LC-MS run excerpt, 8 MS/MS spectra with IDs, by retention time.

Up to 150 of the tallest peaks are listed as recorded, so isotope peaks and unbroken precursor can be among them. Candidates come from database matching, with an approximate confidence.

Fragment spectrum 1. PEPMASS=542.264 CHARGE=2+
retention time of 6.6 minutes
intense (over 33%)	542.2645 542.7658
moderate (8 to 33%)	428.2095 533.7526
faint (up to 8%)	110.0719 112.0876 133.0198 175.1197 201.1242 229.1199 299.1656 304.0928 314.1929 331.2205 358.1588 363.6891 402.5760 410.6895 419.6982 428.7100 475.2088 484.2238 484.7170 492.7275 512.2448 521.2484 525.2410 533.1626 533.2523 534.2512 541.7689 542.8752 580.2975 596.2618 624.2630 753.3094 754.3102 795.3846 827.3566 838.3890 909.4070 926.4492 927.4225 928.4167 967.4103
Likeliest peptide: VEEEHERR [confident, 99%]
Modified residues: none
Theoretical neutral mass: 1082.5105 Da
Identified fragments: imm(H) at 110.0719; imm(R-NH3) at 112.0876; y(1) at 175.1197; a(2) at 201.1242; b(2) at 229.1199; y(4)++ at 299.1656; y(2)-NH3 at 314.1929; y(2) at 331.2205; b(3) at 358.1588; y(5)++ at 363.6891; y(6)-NH3++ at 419.6982; y(6)++ at 428.2095; y(6)++ isotope at 428.7100; y(7)-NH3++ at 484.2238; y(7)++ at 492.7275; precursor-H2O++ at 533.2523; precursor-NH3++ at 533.7526; precursor-NH3++ isotope at 534.2512; precursor++ at 542.2645; precursor++ isotope at 542.7658; y(4)-NH3 at 580.2975; b(5) at 624.2630; b(6) at 753.3094; b(6) isotope at 754.3102; y(6)-NH3 at 838.3890; b(7) at 909.4070; y(7)-NH3 at 967.4103

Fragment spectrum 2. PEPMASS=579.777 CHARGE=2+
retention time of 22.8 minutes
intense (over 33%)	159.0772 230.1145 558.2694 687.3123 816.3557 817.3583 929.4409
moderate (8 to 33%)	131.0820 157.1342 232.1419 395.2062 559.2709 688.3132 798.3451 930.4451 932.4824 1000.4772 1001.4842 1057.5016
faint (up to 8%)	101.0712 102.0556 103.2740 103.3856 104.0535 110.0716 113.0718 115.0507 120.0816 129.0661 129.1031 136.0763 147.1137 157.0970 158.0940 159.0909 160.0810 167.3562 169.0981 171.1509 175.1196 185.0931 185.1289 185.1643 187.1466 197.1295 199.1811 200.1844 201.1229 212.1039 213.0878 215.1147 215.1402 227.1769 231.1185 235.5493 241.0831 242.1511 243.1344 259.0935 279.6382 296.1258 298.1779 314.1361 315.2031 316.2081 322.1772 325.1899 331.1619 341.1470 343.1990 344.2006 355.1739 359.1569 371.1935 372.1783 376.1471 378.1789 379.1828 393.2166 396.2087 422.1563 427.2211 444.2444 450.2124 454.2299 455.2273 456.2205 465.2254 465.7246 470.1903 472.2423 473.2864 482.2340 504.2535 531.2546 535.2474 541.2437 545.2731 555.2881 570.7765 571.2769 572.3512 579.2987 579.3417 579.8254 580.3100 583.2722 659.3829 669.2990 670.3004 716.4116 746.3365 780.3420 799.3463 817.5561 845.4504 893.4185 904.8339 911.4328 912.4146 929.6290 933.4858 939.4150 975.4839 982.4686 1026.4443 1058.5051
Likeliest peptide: TGALEEYYGR [confident, 99%]
Modified residues: none
Theoretical neutral mass: 1157.5353 Da
Identified fragments: int. GA-CO at 101.0712; imm(E) at 102.0556; int. GA at 129.0661; a(2) at 131.0820; imm(Y) at 136.0763; int. AL-CO at 157.1342; y(1)-NH3 at 158.0940; b(2) at 159.0772; b(2) isotope at 160.0810; y(1) at 175.1196; int. AL at 185.1289; b(3)-H2O at 212.1039; y(2)-NH3 at 215.1147; int. LE-CO at 215.1402; b(3) at 230.1145; b(3) isotope at 231.1185; y(2) at 232.1419; int. EE-H2O at 241.0831; int. GAL at 242.1511; int. LE at 243.1344; int. EE at 259.0935; a(4) at 315.2031; a(4) isotope at 316.2081; b(4)-H2O at 325.1899; b(4) at 343.1990; b(4) isotope at 344.2006; int. GALE at 371.1935; int. LEE at 372.1783; y(3)-NH3 at 378.1789; y(3)-NH3 isotope at 379.1828; y(3) at 395.2062; y(3) isotope at 396.2087; int. EEY at 422.1563; a(5) at 444.2444; b(5)-H2O at 454.2299; y(7)-H2O++ at 456.2205; y(7)++ at 465.2254; y(7)++ isotope at 465.7246; b(5) at 472.2423; y(4)-NH3 at 541.2437; y(4) at 558.2694; y(4) isotope at 559.2709; precursor-H2O++ at 570.7765; precursor-H2O++ isotope at 571.2769; b(6)-H2O at 583.2722; y(5)-H2O at 669.2990; y(5)-H2O isotope at 670.3004; y(5) at 687.3123; y(5) isotope at 688.3132; b(7)-H2O at 746.3365; y(6)-H2O at 798.3451; y(6)-H2O isotope at 799.3463; y(6) at 816.3557; y(6) isotope at 817.3583; y(7)-H2O at 911.4328; y(7)-NH3 at 912.4146; y(7) at 929.4409; y(7) isotope at 930.4451; y(8)-H2O at 982.4686; y(8) at 1000.4772; y(8) isotope at 1001.4842; y(9) at 1057.5016; y(9) isotope at 1058.5051
Apparently also in the isolation window: LISEGSVGAGLR/2 at m/z 579.83, with b(2) at 227.1769; y(5) at 473.2864; y(6) at 572.3512; y(7) at 659.3829; y(8) at 716.4116; y(9) at 845.4504; y(10) at 932.4824

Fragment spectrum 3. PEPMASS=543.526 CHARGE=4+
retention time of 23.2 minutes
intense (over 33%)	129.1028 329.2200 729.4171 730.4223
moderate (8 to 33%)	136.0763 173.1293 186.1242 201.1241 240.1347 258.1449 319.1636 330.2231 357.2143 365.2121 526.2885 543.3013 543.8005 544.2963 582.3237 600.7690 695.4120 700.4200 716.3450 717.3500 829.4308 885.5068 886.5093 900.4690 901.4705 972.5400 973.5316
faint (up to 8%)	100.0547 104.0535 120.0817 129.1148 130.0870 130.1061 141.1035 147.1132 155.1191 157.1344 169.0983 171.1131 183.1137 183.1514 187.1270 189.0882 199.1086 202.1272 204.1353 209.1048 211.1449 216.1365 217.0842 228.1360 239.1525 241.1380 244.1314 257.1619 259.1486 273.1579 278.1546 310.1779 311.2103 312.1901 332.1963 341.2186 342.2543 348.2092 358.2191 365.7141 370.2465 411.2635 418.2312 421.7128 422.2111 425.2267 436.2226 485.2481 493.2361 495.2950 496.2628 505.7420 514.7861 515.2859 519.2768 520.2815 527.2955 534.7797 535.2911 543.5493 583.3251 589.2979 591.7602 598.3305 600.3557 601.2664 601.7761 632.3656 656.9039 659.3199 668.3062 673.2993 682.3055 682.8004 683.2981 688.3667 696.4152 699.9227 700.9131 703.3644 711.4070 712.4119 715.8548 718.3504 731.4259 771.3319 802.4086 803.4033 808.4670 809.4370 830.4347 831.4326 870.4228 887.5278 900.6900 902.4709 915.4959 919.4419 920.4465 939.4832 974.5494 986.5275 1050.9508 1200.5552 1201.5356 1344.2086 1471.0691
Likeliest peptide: AHKFGDDVNTDYIISGKYK [fairly confident, 90%]
Modified residues: none
Theoretical neutral mass: 2170.0695 Da
Identified fragments: imm(F) at 120.0817; y(1)-H2O at 129.1028; y(1)-NH3 at 130.0870; y(1)-H2O isotope at 130.1061; imm(Y) at 136.0763; y(1) at 147.1132; b(2) at 209.1048; y(2) at 310.1779; y(6)++ at 348.2092; y(4) at 495.2950; y(9)-NH3++ at 535.2911; y(5) at 582.3237; y(5) isotope at 583.3251; b(11)-H2O++ at 591.7602; b(11)++ at 600.7690; b(11)++ isotope at 601.2664; b(12)-H2O++ at 673.2993; b(12)++ at 682.3055; y(6) at 695.4120; y(6) isotope at 696.4152; b(8) at 870.4228

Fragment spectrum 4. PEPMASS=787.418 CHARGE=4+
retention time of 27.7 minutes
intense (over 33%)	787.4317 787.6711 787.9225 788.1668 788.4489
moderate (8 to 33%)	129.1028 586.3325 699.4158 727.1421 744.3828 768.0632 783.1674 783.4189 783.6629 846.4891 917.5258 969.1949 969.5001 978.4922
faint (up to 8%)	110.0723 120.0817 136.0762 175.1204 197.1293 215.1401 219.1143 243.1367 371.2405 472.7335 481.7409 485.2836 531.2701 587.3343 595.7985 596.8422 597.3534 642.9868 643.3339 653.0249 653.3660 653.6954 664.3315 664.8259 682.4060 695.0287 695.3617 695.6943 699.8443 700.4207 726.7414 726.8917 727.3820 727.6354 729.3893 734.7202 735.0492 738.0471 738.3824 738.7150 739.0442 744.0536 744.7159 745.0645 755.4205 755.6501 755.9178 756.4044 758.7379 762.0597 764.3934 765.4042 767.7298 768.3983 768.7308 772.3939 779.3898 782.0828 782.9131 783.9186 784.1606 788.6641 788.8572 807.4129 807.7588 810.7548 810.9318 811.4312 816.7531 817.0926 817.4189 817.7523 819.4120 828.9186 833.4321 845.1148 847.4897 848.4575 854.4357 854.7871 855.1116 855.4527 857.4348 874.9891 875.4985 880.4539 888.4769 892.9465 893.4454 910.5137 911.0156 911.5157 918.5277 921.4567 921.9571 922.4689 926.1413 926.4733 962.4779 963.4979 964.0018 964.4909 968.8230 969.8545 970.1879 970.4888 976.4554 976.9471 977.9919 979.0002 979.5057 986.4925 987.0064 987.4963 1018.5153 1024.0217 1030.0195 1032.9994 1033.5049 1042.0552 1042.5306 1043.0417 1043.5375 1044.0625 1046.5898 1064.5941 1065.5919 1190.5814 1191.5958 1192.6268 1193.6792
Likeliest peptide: ELPARHEEVEHAKEEGIKFAFLTNPVR [confident, 99%]
Modified residues: none
Theoretical neutral mass: 3145.6309 Da
Identified fragments: imm(H) at 110.0723; imm(F) at 120.0817; y(1) at 175.1204; int. PV at 197.1293; a(2) at 215.1401; int. FA at 219.1143; b(2) at 243.1367; y(3) at 371.2405; b(8)-H2O++ at 472.7335; b(8)++ at 481.7409; y(4) at 485.2836; b(9)++ at 531.2701; y(5) at 586.3325; y(5) isotope at 587.3343; b(10)++ at 595.7985; y(10)++ at 596.8422; y(17)+++ at 653.0249; b(11)++ at 664.3315; b(18)+++ at 695.0287; b(18)+++ isotope at 695.3617; b(18)+++ 2nd isotope at 695.6943; y(6) at 699.4158; b(12)++ at 699.8443; y(6) isotope at 700.4207; y(25)++++ at 726.8917; y(25)++++ isotope at 727.1421; b(19)+++ at 744.0536; b(19)+++ isotope at 744.3828; b(19)+++ 2nd isotope at 744.7159; b(20)+++ at 767.7298; b(20)+++ isotope at 768.0632; b(20)+++ 2nd isotope at 768.3983; b(20)+++ 3rd isotope at 768.7308; precursor-H2O++++ at 782.9131; precursor-NH3++++ at 783.1674; precursor-NH3++++ isotope at 783.4189; precursor-NH3++++ 2nd isotope at 783.6629; precursor-NH3++++ 3rd isotope at 783.9186; y(14)++ at 810.9318; y(14)++ isotope at 811.4312; b(21)+++ at 816.7531; b(21)+++ isotope at 817.0926; b(14)-H2O++ at 819.4120; b(7) at 833.4321; y(7) at 846.4891; y(7) isotope at 847.4897; b(22)+++ at 854.4357; y(15)++ at 874.9891; y(15)++ isotope at 875.4985; b(15)++ at 892.9465; b(15)++ isotope at 893.4454; y(16)++ at 910.5137; y(16)++ isotope at 911.0156; y(16)++ 2nd isotope at 911.5157; y(8) at 917.5258; y(8) isotope at 918.5277; b(16)++ at 921.4567; b(16)++ isotope at 921.9571; b(24)+++ at 926.1413; b(24)+++ isotope at 926.4733; b(8) at 962.4779; y(25)+++ at 968.8230; b(17)++ at 977.9919; b(17)++ isotope at 978.4922; b(17)++ 2nd isotope at 979.0002; b(17)++ 3rd isotope at 979.5057; b(18)-NH3++ at 1033.5049; b(18)++ at 1042.0552; y(9)-H2O at 1046.5898; y(9) at 1064.5941; y(9) isotope at 1065.5919; b(10) at 1190.5814

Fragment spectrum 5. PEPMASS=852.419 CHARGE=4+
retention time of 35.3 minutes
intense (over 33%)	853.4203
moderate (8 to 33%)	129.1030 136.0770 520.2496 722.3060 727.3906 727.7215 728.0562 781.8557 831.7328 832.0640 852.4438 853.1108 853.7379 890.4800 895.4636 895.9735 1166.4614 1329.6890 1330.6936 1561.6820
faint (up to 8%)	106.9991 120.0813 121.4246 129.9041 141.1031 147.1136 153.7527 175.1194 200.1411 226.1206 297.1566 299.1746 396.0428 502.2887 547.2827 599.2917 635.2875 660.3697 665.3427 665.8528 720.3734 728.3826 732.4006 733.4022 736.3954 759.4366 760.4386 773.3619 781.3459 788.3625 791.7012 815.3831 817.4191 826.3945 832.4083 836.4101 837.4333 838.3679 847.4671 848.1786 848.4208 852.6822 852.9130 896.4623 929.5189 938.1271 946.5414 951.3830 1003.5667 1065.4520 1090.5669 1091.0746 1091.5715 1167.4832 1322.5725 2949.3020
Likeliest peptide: YGNKVAVITIGPAGEMLMPAAGVTNNDSDGNSSR [fairly confident, 90%]
Modified residues: none
Theoretical neutral mass: 3405.6293 Da
Identified fragments: imm(Y) at 136.0770; y(1) at 175.1194; int. GPA at 226.1206; int. PAAG at 297.1566; int. AAGV at 299.1746; y(5) at 520.2496; y(6) at 635.2875; y(7) at 722.3060; b(15)-NH3++ at 727.3906; b(7) at 732.4006; b(7) isotope at 733.4022; y(16)++ at 781.3459; y(17)-NH3++ at 838.3679; b(9)-NH3 at 929.5189; b(9) at 946.5414; y(9) at 951.3830; y(11) at 1166.4614; y(13) at 1322.5725; y(16) at 1561.6820

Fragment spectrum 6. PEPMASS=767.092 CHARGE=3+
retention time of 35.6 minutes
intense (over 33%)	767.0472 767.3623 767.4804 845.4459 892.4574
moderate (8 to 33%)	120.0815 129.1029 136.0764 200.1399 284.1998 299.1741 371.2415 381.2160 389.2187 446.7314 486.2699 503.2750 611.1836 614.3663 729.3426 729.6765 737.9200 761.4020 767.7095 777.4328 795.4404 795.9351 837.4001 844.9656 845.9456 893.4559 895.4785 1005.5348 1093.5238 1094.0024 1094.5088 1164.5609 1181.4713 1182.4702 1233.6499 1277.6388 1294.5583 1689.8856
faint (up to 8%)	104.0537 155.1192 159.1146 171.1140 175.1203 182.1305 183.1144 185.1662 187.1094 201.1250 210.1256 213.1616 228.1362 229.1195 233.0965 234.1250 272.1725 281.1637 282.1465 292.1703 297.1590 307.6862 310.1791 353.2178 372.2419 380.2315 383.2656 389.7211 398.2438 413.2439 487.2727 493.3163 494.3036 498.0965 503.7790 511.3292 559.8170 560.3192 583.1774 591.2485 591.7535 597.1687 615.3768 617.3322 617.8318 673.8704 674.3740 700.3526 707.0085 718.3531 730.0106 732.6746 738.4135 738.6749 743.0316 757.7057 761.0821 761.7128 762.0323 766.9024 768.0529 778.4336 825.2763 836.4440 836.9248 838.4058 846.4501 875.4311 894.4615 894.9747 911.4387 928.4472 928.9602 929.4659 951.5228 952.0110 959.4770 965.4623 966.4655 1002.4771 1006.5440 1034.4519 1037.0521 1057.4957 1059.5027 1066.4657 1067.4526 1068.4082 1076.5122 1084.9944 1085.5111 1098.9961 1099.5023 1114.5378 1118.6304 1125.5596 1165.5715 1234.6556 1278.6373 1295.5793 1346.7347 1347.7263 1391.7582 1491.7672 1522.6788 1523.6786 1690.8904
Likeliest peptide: QVAVLVPTTILAQQHYNTFR [confident, 99%]
Modified residues: none
Theoretical neutral mass: 2298.2485 Da
Identified fragments: imm(F) at 120.0815; imm(Y) at 136.0764; y(1) at 175.1203; a(2) at 200.1399; b(2)-H2O at 210.1256; b(2) at 228.1362; b(3)-H2O at 281.1637; b(3)-NH3 at 282.1465; int. AVL at 284.1998; b(3) at 299.1741; b(4)-H2O at 380.2315; b(4)-NH3 at 381.2160; int. VAVL at 383.2656; b(4) at 398.2438; int. PTTI at 413.2439; b(5)-H2O at 493.3163; b(5)-NH3 at 494.3036; b(5) at 511.3292; y(5) at 700.3526; precursor-H2O+++ at 761.0821; y(14)-H2O++ at 836.4440; y(14)-NH3++ at 836.9248; y(6) at 837.4001; y(6) isotope at 838.4058; y(14)++ at 845.4459; y(14)++ isotope at 845.9456; y(14)++ 2nd isotope at 846.4501; y(15)++ at 894.9747; y(15)++ isotope at 895.4785; y(16)++ at 951.5228; y(7) at 965.4623; y(7) isotope at 966.4655; y(8)-NH3 at 1076.5122; y(8) at 1093.5238; y(9) at 1164.5609; y(9) isotope at 1165.5715; y(10) at 1277.6388; y(10) isotope at 1278.6373; y(12) at 1491.7672; y(14) at 1689.8856; y(14) isotope at 1690.8904

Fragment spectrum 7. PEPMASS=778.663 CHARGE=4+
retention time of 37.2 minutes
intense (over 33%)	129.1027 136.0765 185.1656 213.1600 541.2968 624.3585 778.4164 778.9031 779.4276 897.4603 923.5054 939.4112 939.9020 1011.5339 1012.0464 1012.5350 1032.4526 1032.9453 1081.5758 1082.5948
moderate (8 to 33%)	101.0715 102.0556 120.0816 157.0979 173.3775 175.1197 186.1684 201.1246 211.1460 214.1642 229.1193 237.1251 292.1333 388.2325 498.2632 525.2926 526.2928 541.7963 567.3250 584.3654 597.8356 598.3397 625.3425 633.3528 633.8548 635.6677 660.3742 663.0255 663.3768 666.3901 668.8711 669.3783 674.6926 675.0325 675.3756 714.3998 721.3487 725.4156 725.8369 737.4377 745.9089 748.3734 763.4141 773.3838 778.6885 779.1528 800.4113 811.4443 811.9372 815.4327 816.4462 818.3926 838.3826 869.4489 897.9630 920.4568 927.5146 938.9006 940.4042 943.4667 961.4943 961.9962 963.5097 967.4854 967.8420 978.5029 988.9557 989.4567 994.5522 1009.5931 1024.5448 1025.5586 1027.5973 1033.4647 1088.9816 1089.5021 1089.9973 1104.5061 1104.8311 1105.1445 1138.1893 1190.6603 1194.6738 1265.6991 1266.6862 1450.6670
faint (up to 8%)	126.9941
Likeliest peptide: VLPDRVVFTYQGDGDLAAIGTGEIVHAAAR [confident, 99%]
Modified residues: none
Theoretical neutral mass: 3110.6149 Da
Identified fragments: imm(Q) at 101.0715; imm(E) at 102.0556; imm(F) at 120.0816; imm(Y) at 136.0765; y(1) at 175.1197; a(2) at 185.1656; a(2) isotope at 186.1684; int. DL-CO at 201.1246; int. LP at 211.1460; b(2) at 213.1600; b(2) isotope at 214.1642; int. DL at 229.1193; y(4) at 388.2325; y(5) at 525.2926; y(5) isotope at 526.2928; y(11)++ at 541.2968; y(11)++ isotope at 541.7963; int. PDRVV at 567.3250; y(12)++ at 597.8356; y(12)++ isotope at 598.3397; y(6) at 624.3585; y(13)++ at 633.3528; y(13)++ isotope at 633.8548; b(6)-NH3 at 663.3768; y(14)++ at 668.8711; y(14)++ isotope at 669.3783; int. PDRVVF at 714.3998; y(15)++ at 725.4156; y(7) at 737.4377; y(17)++ at 811.4443; y(19)++ at 897.4603; y(19)++ isotope at 897.9630; y(9) at 923.5054; y(20)++ at 961.4943; y(20)++ isotope at 961.9962; b(9)-H2O at 1009.5931; y(10) at 1024.5448; b(9) at 1027.5973; y(11) at 1081.5758; b(10) at 1190.6603; y(12) at 1194.6738; y(13) at 1265.6991

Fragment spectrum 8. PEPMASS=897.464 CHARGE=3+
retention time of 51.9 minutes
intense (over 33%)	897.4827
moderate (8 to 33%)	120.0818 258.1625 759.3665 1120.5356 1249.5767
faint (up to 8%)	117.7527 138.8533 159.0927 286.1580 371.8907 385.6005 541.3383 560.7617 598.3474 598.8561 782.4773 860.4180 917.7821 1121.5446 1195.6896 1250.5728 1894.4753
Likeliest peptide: WVLGLKELQQFVEPYTPEWAEK [fairly confident, 90%]
Modified residues: none
Theoretical neutral mass: 2689.3792 Da
Identified fragments: imm(F) at 120.0818; imm(W) at 159.0927; a(2) at 258.1625; b(2) at 286.1580; b(10)++ at 598.3474; y(6) at 759.3665; y(7) at 860.4180; y(9) at 1120.5356; y(9) isotope at 1121.5446; b(10) at 1195.6896; y(10) at 1249.5767; y(10) isotope at 1250.5728

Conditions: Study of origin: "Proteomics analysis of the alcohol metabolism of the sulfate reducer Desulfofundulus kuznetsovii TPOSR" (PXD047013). Biological source: Desulfofundulus sp. TPOSR. Digestion enzyme: trypsin. The instrument was Orbitrap Exploris 480, and the fragmentation method was HCD.